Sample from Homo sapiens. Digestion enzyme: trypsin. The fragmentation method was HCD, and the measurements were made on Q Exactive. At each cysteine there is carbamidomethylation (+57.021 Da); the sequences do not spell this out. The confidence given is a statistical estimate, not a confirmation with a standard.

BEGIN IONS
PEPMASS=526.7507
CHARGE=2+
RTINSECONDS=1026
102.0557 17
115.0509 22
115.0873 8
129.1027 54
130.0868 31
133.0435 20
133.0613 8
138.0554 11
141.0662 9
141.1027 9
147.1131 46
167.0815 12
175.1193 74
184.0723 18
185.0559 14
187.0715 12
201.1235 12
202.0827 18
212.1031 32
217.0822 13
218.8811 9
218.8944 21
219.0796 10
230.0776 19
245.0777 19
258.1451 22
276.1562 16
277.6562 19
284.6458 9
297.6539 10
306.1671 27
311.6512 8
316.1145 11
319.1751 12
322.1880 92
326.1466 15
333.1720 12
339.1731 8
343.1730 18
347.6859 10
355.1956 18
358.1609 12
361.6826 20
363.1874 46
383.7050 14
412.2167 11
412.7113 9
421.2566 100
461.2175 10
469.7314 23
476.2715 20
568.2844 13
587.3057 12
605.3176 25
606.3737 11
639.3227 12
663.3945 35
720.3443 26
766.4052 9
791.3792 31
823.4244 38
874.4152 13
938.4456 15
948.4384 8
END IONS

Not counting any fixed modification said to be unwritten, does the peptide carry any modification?
Yes. To be listed: a diglycine remnant of ubiquitin on K4.

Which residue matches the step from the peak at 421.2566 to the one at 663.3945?
Gap: 242.1379 | Match: lysine (K) with a diglycine remnant of ubiquitin | Residue mass: 242.1379

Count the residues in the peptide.
Residues: 7.

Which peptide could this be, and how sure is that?
1. NDCK(gg)VFR | 0.99

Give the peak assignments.
* 133.04 = imm. C(cam)
* 175.12 = y1
* 202.08 = a2
* 230.08 = b2
* 322.19 = y2
* 412.22 = y5^2+
* 421.26 = y3
* 461.22 = y6-17^2+
* 469.73 = y6^2+
* 663.39 = y4
* 823.42 = y5
* 938.45 = y6

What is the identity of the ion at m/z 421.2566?
The peak at m/z 421.2566 comes from y3, that is, the last 3 residues (VFR), charge 1+.